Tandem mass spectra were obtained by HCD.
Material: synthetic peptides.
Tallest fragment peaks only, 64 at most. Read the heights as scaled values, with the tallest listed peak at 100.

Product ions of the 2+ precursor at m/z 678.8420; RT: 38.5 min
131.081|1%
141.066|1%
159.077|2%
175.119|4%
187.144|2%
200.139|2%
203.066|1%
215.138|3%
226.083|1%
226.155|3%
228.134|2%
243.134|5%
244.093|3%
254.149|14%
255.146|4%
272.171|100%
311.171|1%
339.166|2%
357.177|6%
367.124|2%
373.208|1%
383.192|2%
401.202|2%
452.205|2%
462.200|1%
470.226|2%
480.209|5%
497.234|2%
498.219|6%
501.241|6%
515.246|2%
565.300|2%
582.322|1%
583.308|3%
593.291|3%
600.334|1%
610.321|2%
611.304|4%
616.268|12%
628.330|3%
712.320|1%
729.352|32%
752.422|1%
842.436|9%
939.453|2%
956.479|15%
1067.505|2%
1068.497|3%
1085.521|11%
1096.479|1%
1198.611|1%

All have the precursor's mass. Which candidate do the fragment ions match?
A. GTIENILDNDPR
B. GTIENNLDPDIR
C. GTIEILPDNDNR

A. The b and y ion matches total 12 for A, 8 for B and 6 for C.

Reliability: secure, 99%
Identified fragments:
y1+: 175.119
y2+: 272.171
y4+: 501.241
y5+: 616.268
y6+: 729.352
y7+: 842.436
y8+: 956.479
y10+: 1198.611
b2+: 159.077
b4+: 401.202
b5+: 515.246
b6+: 628.330
y2-NH3+: 255.146
y6-NH3+: 712.320
y8-NH3+: 939.453
y8-NH3++: 470.226
b2-H2O+: 141.066
b3-H2O+: 254.149
b4-H2O+: 383.192
b5-H2O+: 497.234
b5-NH3+: 498.219
b6-H2O+: 610.321
b6-NH3+: 611.304
b10-H2O+: 1067.505
a2+: 131.081
a4+: 373.208
a6+: 600.334
int TI-CO: 187.144
int NI-CO: 200.139
int TI: 215.138
int EN-H2O: 226.083
int NI: 228.134
int IE: 243.134
int EN: 244.093
int IEN-H2O: 339.166
int IEN: 357.177